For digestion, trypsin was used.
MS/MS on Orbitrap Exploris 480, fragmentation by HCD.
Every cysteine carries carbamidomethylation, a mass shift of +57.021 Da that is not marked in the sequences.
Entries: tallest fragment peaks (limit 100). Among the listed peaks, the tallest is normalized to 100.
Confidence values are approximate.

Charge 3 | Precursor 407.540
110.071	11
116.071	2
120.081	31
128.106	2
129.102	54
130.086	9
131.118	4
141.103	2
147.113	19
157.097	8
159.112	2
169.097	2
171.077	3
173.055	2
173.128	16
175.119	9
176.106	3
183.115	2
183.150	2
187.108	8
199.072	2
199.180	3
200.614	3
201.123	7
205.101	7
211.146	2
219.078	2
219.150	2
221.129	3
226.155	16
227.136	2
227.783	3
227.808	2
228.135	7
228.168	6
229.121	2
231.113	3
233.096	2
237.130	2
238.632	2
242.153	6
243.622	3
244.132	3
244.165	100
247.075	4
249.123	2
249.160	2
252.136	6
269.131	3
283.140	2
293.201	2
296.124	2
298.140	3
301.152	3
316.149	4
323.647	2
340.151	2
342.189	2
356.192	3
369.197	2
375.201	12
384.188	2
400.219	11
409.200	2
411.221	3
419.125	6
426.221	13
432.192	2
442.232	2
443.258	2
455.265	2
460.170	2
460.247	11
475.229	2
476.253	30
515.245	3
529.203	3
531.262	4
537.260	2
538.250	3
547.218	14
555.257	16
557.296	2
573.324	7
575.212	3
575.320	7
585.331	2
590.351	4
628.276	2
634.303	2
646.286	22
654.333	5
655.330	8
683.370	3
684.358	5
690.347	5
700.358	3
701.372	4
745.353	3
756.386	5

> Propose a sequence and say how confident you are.
VKGDMDVTMPK
Match confidence: 0.99
Alternatives: -

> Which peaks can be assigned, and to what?
y2 244.165, y1-H2O 129.102, y4 476.253, b6 646.286, y1 147.113, y2-H2O 226.155, y3 375.201, b4 400.219, y1-NH3 130.086, y5 575.320, b2 228.168, GDMD internal 419.125, y6 690.347, DVT internal 316.149, b5 531.262, DVT-H2O internal 298.140, KGD internal 301.152, b4(2+) 200.614, b7 745.353, b6(2+) 323.647, KGDM internal 432.192, y4(2+) 238.632, b2-NH3 211.146, y2-NH3 227.136, b6-H2O 628.276